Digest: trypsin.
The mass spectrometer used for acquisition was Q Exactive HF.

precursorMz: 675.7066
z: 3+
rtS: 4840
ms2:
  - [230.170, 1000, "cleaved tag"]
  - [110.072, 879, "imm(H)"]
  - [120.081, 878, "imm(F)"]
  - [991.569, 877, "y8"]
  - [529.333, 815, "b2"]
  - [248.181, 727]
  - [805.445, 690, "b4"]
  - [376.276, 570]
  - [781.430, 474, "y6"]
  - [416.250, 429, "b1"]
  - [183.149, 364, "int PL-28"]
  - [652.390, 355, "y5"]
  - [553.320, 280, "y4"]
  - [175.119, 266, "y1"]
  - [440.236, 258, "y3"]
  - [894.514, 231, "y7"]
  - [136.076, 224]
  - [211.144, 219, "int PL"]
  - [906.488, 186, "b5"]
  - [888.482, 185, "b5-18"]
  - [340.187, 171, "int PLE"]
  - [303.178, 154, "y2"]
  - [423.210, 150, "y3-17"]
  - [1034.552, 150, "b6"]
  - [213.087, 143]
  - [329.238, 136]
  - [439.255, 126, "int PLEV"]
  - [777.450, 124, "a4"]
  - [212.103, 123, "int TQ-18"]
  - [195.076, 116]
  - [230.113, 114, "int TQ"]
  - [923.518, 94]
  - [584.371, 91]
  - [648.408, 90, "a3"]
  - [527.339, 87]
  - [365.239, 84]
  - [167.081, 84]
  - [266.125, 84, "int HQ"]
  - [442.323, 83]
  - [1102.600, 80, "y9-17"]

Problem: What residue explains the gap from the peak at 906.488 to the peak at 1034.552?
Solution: The gap is 128.064, which matches glutamine (Q), residue mass 128.059.

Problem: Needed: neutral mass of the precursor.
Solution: 2024.098 Da [(m/z − 1.00728) × 3].

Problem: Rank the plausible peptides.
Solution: [TMT6plex]-WLFETQPLEVIHQR (prob. 0.99)

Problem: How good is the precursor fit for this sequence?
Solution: Calc. m/z 675.7088, error -3.3 ppm.

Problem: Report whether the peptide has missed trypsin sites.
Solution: No missed cleavages.